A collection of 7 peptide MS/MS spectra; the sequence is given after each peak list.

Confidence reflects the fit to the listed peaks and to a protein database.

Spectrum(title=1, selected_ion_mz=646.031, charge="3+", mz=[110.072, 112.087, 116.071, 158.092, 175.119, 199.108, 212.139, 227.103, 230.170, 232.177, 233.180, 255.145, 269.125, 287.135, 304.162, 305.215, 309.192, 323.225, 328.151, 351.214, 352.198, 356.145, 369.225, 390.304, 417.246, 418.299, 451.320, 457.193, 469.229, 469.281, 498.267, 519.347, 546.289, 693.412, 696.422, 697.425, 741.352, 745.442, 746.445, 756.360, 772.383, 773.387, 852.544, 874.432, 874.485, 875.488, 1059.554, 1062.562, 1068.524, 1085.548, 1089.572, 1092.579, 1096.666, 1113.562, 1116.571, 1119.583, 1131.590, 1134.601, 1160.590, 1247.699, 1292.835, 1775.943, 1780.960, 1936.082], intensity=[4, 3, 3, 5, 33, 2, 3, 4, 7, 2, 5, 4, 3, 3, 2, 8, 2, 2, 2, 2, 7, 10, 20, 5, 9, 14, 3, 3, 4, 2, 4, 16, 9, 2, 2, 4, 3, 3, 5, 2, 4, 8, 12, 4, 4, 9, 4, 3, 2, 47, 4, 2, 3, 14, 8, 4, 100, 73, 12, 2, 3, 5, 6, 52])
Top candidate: [TMTpro]-K[TMTpro]DPFVNEEPPR (very likely, 90%)
Chemical formula: C75[13C]14H140N18[15N]4O25
Explained intensity: 25%
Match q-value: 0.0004
From protein: Zona occludens protein 1 (TJP1, A0A9F5IN09)
Species: Python bivittatus
Fragment matches: imm(R-NH3) = 112.087, y1-NH3 = 158.092, y1 = 175.119, y2-NH3 = 255.145, intact tag = 305.215, y3-H2O = 351.214, y3-NH3 = 352.198, y3 = 369.225, y4 = 498.267, y6 = 741.352, b2 = 852.544, b4 = 1096.666, precursor = 1936.082

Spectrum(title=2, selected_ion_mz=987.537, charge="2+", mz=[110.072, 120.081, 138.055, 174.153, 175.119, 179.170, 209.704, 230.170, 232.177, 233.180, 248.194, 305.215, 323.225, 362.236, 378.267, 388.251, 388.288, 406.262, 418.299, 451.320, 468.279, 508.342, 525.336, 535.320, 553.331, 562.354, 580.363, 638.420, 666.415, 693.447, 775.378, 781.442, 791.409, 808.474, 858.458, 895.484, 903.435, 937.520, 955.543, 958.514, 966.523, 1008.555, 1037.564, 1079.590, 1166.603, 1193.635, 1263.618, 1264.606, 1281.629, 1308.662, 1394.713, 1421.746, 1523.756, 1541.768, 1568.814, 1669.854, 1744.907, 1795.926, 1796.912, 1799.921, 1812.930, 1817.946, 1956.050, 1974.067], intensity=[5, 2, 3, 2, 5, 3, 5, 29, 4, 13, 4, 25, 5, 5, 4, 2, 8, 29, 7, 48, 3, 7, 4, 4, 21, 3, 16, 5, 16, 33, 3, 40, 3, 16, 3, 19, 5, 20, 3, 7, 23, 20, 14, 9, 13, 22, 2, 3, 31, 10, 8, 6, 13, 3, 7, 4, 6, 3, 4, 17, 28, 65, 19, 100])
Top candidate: [TMTpro]-TFLDNAAEDLEK[TMTpro] (near certain, 99%)
Chemical formula: C75[13C]14H142N16[15N]4O29
Explained intensity: 68%
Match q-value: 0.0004
From protein: Ryanodine receptor 2 (RYR2, A0A9F5IKN2)
Species: Python bivittatus
Fragment matches: imm(F) = 120.081, intact tag = 305.215, a1 = 378.267, b1 = 406.262, y1 = 451.320, a2 = 525.336, b2-H2O = 535.320, b2 = 553.331, y2-H2O = 562.354, y2 = 580.363, a3 = 638.420, b3 = 666.415, y3 = 693.447, b4 = 781.442, y4 = 808.474, b5 = 895.484, y5 = 937.520, b6 = 966.523, y6 = 1008.555, b7 = 1037.564, y7 = 1079.590, b8 = 1166.603, y8 = 1193.635, b9-H2O = 1263.618, b9-NH3 = 1264.606, b9 = 1281.629, y9 = 1308.662, b10 = 1394.713, y10 = 1421.746, b11 = 1523.756, y11 = 1568.814, precursor = 1974.067

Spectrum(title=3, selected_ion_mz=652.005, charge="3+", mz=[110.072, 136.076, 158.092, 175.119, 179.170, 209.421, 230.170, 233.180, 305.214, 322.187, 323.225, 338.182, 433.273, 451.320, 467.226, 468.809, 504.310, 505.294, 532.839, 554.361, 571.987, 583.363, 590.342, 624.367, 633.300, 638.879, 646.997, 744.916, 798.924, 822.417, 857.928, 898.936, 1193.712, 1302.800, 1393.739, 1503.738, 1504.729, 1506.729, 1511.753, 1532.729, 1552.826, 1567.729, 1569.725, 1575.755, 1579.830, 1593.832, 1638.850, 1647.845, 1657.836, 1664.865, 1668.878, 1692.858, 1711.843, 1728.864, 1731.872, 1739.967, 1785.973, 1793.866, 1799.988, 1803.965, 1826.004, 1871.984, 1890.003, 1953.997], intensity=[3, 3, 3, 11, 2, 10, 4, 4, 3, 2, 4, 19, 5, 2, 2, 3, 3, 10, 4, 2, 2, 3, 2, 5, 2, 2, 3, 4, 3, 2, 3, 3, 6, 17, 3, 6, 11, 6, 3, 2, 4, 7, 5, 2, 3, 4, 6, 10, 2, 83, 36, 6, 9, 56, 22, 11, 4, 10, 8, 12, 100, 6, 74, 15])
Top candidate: [TMTpro]-QAK[TMTpro]QEM[Oxidation]M[Oxidation]EYR (very likely, 90%)
Chemical formula: C70[13C]14H138N18[15N]4O26S2
Explained intensity: 14%
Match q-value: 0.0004
From protein: Desmin (DES, A0A9F2KTA2)
Species: Python bivittatus
Fragment matches: imm(Y) = 136.076, y1-NH3 = 158.092, y1 = 175.119, intact tag = 305.214, y2 = 338.182, b1 = 433.273, y3 = 467.226, b3++ = 468.809, b2 = 504.310, b4++ = 532.839, b5 = 1193.712, y9-H2O = 1503.738, y9-H2O iso1 = 1504.729, b8-CH4SO = 1552.826, precursor = 1953.997

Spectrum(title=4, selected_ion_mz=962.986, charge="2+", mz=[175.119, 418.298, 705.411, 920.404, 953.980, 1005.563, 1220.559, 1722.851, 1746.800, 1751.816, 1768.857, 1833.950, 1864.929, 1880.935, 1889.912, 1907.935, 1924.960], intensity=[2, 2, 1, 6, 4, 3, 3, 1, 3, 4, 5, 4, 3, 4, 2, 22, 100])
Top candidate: [TMTpro]-LTGEGSRPPNC[Carbamidomethyl]NYR (very likely, 90%)
Chemical formula: C74[13C]7H130N24[15N]2O26S
Explained intensity: 71%
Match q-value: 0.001
From protein: Ribonuclease-like (LOC103052160, A0A9F5MYR1)
Species: Python bivittatus
Fragment matches: y1 = 175.119, b1 = 418.298, b4 = 705.411, y7 = 920.404, precursor-H2O++ = 953.980, b7 = 1005.563, y10 = 1220.559, precursor = 1924.960

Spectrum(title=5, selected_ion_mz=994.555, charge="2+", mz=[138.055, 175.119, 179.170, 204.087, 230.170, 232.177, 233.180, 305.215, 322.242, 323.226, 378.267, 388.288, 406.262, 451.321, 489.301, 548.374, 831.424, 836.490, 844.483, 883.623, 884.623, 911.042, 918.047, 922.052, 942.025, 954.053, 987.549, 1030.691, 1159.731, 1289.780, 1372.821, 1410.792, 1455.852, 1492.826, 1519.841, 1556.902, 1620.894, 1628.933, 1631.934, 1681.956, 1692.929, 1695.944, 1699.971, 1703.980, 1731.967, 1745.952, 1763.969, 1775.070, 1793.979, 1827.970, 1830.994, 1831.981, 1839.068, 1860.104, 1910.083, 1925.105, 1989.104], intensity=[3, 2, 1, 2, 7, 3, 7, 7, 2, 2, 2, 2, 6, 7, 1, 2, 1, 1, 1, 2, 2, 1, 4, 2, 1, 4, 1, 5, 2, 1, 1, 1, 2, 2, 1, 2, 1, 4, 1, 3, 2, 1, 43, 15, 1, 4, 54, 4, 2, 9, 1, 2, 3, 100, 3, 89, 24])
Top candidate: [TMTpro]-TM[Oxidation]M[Oxidation]EEFK[TMTpro]K[TMTpro] (very likely, 90%)
Chemical formula: C69[13C]21H149N13[15N]6O25S2
Explained intensity: 8%
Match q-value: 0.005
From protein: Eukaryotic translation initiation factor 3 subunit B (EIF3B, A0A9F5N6H5)
Species: Python bivittatus
Fragment matches: intact tag = 305.215, a1 = 378.267, b1 = 406.262, y1 = 451.321, b2-CH4SO = 489.301, y2 = 883.623, y2 iso1 = 884.623, y3 = 1030.691, y4 = 1159.731

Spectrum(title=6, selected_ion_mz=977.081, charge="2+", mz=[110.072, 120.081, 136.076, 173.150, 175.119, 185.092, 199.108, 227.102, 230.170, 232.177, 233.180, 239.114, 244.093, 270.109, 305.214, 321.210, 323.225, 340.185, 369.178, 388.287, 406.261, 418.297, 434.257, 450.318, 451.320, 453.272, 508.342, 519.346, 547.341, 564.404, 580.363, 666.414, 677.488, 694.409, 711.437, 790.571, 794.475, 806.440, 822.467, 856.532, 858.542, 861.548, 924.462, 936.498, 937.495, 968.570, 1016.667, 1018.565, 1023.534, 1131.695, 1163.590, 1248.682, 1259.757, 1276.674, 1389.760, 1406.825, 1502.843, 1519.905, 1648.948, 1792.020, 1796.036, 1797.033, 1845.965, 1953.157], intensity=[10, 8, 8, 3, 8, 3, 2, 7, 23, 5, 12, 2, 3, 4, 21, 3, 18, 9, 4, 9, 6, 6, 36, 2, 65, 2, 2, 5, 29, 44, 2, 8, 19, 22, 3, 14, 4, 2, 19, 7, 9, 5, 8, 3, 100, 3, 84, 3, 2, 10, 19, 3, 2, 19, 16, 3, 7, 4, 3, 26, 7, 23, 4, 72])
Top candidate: [TMTpro]-ELFQDPELILK[TMTpro] (near certain, 99%)
Chemical formula: C79[13C]14H151N15[15N]4O25
Explained intensity: 75%
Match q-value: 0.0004
From protein: Gem-associated protein 4 (GEMIN4, A0A9F5IR25)
Species: Python bivittatus
Fragment matches: imm(F) = 120.081, int(PE-CO) = 199.108, int(PE) = 227.102, int(QD) = 244.093, intact tag = 305.214, int(PEL) = 340.185, a1 = 406.261, b1 = 434.257, y1 = 451.320, int(PELI) = 453.272, a2 = 519.346, b2 = 547.341, y2 = 564.404, a3 = 666.414, y3 = 677.488, b3 = 694.409, y4 = 790.571, a4 = 794.475, b4 = 822.467, b5 = 937.495, precursor-NH3++ = 968.570, y6 = 1016.667, y7 = 1131.695, b7 = 1163.590, a8 = 1248.682, y8 = 1259.757, b8 = 1276.674, b9 = 1389.760, y9 = 1406.825, b10 = 1502.843, y10 = 1519.905, precursor = 1953.157

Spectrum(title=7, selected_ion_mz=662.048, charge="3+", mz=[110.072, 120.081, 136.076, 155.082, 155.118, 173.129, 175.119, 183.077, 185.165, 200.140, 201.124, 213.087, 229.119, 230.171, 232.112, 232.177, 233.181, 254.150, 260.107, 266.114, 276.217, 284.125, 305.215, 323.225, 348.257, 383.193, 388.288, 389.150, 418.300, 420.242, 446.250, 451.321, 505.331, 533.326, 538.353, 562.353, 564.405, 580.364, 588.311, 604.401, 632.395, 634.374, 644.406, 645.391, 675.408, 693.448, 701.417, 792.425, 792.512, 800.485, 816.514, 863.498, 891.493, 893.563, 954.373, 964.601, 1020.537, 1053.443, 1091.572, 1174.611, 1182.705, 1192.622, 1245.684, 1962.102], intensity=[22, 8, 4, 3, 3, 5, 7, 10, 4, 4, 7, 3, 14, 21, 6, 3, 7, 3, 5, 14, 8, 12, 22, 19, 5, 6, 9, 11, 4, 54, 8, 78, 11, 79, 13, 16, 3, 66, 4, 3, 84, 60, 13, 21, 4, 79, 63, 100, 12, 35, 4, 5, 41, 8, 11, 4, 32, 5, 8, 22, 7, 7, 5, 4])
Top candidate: [TMTpro]-DLVC[Carbamidomethyl]VEATVIEK[TMTpro] (near certain, 99%)
Chemical formula: C75[13C]14H152N16[15N]4O27S
Explained intensity: 64%
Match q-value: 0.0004
From protein: Large ribosomal subunit protein bL21m (MRPL21, A0A9F2NQT6)
Species: Python bivittatus
Fragment matches: int(TV-CO) = 173.129, int(TV) = 201.124, int(VE) = 229.119, int(VC[Carbamidomethyl]-CO) = 232.112, int(VC[Carbamidomethyl]) = 260.107, intact tag = 305.215, int(C[Carbamidomethyl]VE) = 389.150, b1 = 420.242, y1 = 451.321, a2 = 505.331, b2 = 533.326, y2-H2O = 562.353, y2 = 580.364, a3 = 604.401, b3 = 632.395, y3 = 693.448, b4 = 792.425, y4 = 792.512, a5 = 863.498, b5 = 891.493, y5 = 893.563, y6 = 964.601, b6 = 1020.537, b7 = 1091.572, b8-H2O = 1174.611, b8 = 1192.622

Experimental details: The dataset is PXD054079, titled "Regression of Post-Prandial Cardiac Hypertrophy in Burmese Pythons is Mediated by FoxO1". Biological source: Python bivittatus. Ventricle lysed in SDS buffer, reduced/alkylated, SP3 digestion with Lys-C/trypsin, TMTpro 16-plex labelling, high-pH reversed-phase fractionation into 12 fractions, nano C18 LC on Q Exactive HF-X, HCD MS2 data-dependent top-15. Peptides were generated by digestion with trypsin. Analysis was carried out on Q Exactive HF-X. Peaks come from MaxQuant's processed lists, in which most multiply charged fragments are given as 1+.